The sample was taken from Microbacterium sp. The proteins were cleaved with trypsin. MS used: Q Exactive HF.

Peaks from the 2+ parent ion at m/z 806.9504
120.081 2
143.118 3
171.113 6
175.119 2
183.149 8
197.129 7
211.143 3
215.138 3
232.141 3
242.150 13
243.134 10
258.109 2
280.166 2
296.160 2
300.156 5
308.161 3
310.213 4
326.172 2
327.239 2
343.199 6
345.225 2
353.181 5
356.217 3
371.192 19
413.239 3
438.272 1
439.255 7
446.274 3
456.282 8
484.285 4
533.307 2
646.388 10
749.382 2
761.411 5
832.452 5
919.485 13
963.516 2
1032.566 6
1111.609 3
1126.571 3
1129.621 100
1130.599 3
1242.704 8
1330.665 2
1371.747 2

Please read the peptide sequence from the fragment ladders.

Neutral mass 1611.886 Da (precursor m/z 806.9504, 2+).

Start at 19.018 (water plus a proton) and follow the y series from the C-terminus:
y1 175.119: +156.101 = R
y2 232.141: +57.022 = G
y3 345.225: +113.084 = L/I
y4 446.274: +101.049 = T
y6 646.388: +200.114 = possibly L/I + S, or T + V
y7 761.411: +115.023 = D
y8 832.452: +71.041 = A
y9 919.485: +87.033 = S
y10 1032.566: +113.081 = L/I
y11 1129.621: +97.055 = P
y12 1242.704: +113.083 = L/I
y13 1371.747: +129.043 = E
Mass difference, last y ion to MH+: 241.15 = possibly L/I + Q

Reading the b ions from the N-terminus, with a proton (1.007) as the start:
b? 242.150: +241.143 = possibly L/I + Q
b? 371.192: +129.042 = E

That gives <241.143>ELPLSAD<200.114>TLGR; these steps do not settle the rest. Mass does not tell L from I, so L stands for either.

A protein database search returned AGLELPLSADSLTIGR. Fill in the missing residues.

The gap of 241.143 is AGL, calculated 241.143.
The gap of 200.114 is SL, calculated 200.116.
Its calculated mass is 1611.883 Da, and the precursor gives 1611.886.

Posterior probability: 0.99
Peak identities:
175.119: y1
183.149: int LP-CO
197.129: int LT-H2O
211.143: int LP
215.138: int LT
232.141: y2
242.150: b3
243.134: int LE
300.156: int GLE
343.199: a4
345.225: y3
353.181: b4-H2O
356.217: int LEL
371.192: b4
413.239: int GLEL
446.274: y4
646.388: y6
761.411: y7
832.452: y8
919.485: y9
1032.566: y10
1111.609: y11-H2O
1129.621: y11
1242.704: y12
1371.747: y13
Likely co-fragmented peptide: LGIGFYTLTDGSLTR/2 at m/z 807.43, with b2 171.113, y5 533.307, y7 749.382, y9 963.516, y10 1126.571, y12 1330.665